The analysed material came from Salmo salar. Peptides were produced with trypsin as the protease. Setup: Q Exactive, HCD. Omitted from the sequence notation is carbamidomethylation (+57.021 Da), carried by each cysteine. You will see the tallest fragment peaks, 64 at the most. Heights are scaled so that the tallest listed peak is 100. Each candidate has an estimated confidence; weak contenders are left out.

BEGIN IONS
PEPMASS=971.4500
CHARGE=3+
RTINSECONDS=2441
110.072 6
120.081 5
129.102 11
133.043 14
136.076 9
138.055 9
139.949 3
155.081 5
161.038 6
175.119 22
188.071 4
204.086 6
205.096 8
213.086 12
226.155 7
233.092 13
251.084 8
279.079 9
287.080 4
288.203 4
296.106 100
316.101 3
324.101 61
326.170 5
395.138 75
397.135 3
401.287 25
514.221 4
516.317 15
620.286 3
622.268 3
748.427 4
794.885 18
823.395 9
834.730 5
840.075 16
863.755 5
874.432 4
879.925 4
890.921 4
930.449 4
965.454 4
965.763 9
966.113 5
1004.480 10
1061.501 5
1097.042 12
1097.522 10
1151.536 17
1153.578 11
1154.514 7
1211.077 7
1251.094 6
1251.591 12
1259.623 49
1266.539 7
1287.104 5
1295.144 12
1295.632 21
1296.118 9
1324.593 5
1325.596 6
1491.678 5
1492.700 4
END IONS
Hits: not identified
Measured neutral mass: 2911.328 Da